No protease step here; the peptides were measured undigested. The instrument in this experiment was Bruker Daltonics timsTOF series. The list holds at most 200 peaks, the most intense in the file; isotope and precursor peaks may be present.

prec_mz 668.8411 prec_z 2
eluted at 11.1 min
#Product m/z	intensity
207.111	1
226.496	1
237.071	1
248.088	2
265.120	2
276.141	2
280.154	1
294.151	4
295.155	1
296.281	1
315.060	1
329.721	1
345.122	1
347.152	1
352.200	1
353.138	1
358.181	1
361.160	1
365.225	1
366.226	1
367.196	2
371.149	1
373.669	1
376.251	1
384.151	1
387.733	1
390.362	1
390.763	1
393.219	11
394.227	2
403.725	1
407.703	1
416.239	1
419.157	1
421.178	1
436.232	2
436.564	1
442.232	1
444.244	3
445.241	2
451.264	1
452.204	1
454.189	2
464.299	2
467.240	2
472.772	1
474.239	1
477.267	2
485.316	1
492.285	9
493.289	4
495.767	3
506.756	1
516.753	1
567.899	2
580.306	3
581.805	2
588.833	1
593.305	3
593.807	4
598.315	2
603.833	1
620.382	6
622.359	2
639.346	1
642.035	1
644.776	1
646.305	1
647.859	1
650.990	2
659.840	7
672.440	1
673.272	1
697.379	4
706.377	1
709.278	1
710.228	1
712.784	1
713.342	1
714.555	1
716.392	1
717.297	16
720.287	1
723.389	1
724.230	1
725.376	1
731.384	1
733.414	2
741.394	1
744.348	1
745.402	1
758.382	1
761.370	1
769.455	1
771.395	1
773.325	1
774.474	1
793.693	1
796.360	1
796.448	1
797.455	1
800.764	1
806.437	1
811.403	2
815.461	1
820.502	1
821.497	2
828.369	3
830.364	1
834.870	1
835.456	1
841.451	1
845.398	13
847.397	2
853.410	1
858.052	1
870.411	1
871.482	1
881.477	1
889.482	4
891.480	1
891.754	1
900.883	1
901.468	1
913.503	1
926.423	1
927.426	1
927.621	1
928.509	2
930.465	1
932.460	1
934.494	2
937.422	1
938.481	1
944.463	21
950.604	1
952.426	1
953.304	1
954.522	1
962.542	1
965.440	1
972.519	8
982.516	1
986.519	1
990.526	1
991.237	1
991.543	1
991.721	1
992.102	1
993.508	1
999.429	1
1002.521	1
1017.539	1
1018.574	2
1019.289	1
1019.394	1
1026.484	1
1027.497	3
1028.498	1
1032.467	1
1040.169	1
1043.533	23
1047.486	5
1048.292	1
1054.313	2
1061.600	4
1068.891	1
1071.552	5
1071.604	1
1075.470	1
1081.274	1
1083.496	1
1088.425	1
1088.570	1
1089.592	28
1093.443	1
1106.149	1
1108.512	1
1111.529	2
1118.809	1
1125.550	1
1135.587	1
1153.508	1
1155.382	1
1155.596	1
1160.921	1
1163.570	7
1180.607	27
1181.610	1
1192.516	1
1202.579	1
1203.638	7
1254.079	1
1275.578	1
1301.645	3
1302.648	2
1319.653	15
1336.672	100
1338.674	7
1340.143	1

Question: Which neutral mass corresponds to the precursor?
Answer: 1335.668 Da, obtained as 2 × (m/z − 1.00728).

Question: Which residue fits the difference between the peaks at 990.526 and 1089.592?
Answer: A residue mass of 99.068, that of valine (V), matches the observed gap of 99.066.

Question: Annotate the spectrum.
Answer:
* 248.088 = y(2)
* 347.152 = y(3)
* 717.297 = y(7)
* 845.398 = y(8)
* 944.463 = y(9)
* 1043.533 = y(10)
* 1180.607 = y(11)
* 294.151 = b(3)
* 393.219 = b(4)
* 492.285 = b(5)
* 620.382 = b(6)
* 774.474 = b(8)
* 387.733 = b(8)(2+)
* 889.482 = b(9)
* 445.241 = b(9)(2+)
* 990.526 = b(10)
* 495.767 = b(10)(2+)
* 1089.592 = b(11)
* 1203.638 = b(12)
* 828.369 = y(8)-NH3
* 926.423 = y(9)-H2O
* 1026.484 = y(10)-NH3
* 1163.570 = y(11)-NH3
* 581.805 = y(11)-H2O(2+)
* 276.141 = b(3)-H2O
* 871.482 = b(9)-H2O
* 436.232 = b(9)-H2O(2+)
* 972.519 = b(10)-H2O
* 1071.604 = b(11)-H2O
* 593.305 = b(12)-H2O(2+)
* 593.807 = b(12)-NH3(2+)
* 365.225 = a(4)
* 464.299 = a(5)
* 962.542 = a(10)
* 1061.600 = a(11)
* 659.840 = precursor-H2O(2+)
* 1336.672 = precursor
* 371.149 = internal PGDT
* 295.155 = b(3) isotope
* 366.226 = a(4) isotope
* 394.227 = b(4) isotope
* 493.289 = b(5) isotope
* 927.426 = y(9)-H2O isotope
* 991.543 = b(10) isotope
* 1181.610 = y(11) isotope

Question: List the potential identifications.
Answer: GVHVVKPGDTVND, 0.99

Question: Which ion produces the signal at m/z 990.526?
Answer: At m/z 990.526: b(10), corresponding to the first 10 residues (GVHVVKPGDT), charge 1+.